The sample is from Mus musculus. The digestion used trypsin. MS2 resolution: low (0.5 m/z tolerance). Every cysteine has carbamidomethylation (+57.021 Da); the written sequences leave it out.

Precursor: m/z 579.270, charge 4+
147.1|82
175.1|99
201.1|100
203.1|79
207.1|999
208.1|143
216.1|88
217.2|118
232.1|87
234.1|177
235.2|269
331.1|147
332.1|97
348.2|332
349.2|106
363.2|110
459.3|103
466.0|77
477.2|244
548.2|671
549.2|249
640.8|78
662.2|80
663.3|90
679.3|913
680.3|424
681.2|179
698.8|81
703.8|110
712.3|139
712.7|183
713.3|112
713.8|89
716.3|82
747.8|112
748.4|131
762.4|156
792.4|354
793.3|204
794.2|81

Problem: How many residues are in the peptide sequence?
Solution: Residue count: 19.

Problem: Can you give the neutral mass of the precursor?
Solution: 2313.051 Da; that is (m/z − 1.00728) times 4.

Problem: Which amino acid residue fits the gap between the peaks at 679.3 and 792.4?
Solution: The spacing comes out at 113.1. That corresponds to leucine or isoleucine (L/I), residue mass 113.1.

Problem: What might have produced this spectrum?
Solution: SFQYHSKEQQCVIMAENSK
Confidence: confident, 99%

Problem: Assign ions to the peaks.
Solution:
* 147.1 = y1
* 207.1 = a2
* 216.1 = y2-H2O
* 234.1 = y2
* 235.2 = b2
* 331.1 = y3-NH3
* 348.2 = y3
* 363.2 = b3
* 477.2 = y4
* 548.2 = y5
* 549.2 = y5 isotope
* 663.3 = b5
* 679.3 = y6
* 680.3 = y6 isotope
* 712.3 = b11^2+
* 792.4 = y7
* 793.3 = y7 isotope

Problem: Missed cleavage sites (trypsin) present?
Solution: Yes; the enzyme missed 1, after K7.

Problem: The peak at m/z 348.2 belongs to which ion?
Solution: m/z 348.2 is identified as y3, representing the last 3 residues (NSK), charge 1+.

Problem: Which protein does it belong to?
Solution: Plasminogen (Plg, P20918), residues 63 to 81.

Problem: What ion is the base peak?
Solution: m/z 207.1 = a2; the first 2 residues (SF), charge 1+, minus CO.